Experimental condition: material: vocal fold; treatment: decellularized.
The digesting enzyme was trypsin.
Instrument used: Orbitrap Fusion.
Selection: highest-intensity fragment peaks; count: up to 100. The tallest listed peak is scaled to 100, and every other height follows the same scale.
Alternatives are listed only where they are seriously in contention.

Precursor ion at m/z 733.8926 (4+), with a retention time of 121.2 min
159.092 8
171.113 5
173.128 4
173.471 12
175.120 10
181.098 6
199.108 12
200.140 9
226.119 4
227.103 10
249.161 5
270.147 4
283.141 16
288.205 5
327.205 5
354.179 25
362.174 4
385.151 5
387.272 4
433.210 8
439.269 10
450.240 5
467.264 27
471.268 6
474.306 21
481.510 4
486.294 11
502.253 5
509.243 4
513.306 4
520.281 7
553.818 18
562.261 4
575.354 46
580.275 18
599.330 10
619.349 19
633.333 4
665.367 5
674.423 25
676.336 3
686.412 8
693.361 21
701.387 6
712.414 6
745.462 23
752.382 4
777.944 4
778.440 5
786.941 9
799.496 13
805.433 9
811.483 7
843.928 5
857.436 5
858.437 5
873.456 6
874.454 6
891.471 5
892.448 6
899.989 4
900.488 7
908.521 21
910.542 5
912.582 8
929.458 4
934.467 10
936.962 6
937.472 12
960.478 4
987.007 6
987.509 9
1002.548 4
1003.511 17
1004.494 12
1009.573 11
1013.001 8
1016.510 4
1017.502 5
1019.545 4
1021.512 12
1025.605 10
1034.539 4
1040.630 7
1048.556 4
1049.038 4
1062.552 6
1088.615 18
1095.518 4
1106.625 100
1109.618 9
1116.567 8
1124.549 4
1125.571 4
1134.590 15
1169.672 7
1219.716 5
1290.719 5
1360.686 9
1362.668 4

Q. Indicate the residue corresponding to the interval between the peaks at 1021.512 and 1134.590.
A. For a gap of 113.078, the match is leucine or isoleucine (L/I), with residue mass 113.084.

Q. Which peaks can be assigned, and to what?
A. 175.12: y1, 288.21: y2, 387.27: y3, 474.31: y4, 575.35: y5, 674.42: y6, 745.46: y7, 908.52: y8, 1009.57: y9, 1106.63: y10, 553.82: y10++, 1219.72: y11, 786.94: y15++, 899.99: y17++, 520.28: b4, 619.35: b5, 805.43: b6, 934.47: b7, 1021.51: b8, 1134.59: b9, 1360.69: b11, 857.44: b15++, 1088.62: y10-H2O, 701.39: y13-NH3++, 777.94: y15-H2O++, 778.44: y15-NH3++, 891.47: y17-NH3++, 226.12: b2-H2O, 227.10: b2-NH3, 502.25: b8-H2O++, 1116.57: b9-H2O, 171.11: int. AV, 181.10: int. PT-H2O, 199.11: int. PT, 283.14: int. PGQ, 354.18: int. PGQA, 362.17: int. PTY, 433.21: int. PTYA, 467.26: int. PGQAI, 580.28: int. PEPGQA, 159.09: immonium W, 900.49: y17++ isotope

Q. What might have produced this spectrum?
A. DKYLVWESLPEPGQAIPTYAVTSVLR
ID confidence: secure

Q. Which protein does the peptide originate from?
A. IgM (A0A480QMR6), residues 302 to 327 (shared; other genes: 3).